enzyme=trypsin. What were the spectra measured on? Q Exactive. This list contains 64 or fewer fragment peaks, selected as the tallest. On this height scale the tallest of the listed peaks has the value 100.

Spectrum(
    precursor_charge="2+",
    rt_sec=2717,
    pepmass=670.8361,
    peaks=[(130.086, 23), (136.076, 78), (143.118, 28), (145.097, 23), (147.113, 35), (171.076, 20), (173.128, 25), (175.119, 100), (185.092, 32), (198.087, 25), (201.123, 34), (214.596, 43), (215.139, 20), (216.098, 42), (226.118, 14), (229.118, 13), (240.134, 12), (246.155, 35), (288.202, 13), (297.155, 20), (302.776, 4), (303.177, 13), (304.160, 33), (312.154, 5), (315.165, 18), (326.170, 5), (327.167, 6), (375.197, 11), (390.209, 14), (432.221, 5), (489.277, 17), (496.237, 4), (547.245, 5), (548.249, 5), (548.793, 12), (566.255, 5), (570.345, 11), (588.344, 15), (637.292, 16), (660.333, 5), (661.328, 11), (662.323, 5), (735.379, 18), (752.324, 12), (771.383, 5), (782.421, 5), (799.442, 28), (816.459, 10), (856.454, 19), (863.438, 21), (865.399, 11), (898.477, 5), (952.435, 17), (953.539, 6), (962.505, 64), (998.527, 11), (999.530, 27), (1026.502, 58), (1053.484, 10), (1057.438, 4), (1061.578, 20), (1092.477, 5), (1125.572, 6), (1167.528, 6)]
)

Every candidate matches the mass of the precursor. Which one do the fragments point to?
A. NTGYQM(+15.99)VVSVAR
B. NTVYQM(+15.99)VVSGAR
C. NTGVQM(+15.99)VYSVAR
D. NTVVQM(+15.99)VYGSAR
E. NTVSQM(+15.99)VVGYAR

Best fit: B
Totals of matched b and y ions: 4 for A, 13 for B, 4 for C, 7 for D and 6 for E.

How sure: firm
Peaks accounted for:
175.119,y1
246.155,y2
303.177,y3
390.209,y4
489.277,y5
588.344,y6
735.379,y7
863.438,y8
432.221,y8++
1026.502,y9
1125.572,y10
216.098,b2
315.165,b3
799.442,y8-CH4SO
962.505,y9-CH4SO
1061.578,y10-CH4SO
198.087,b2-H2O
297.155,b3-H2O
662.323,prec-NH3++
173.128,internal TV-CO
201.123,internal TV
136.076,immonium Y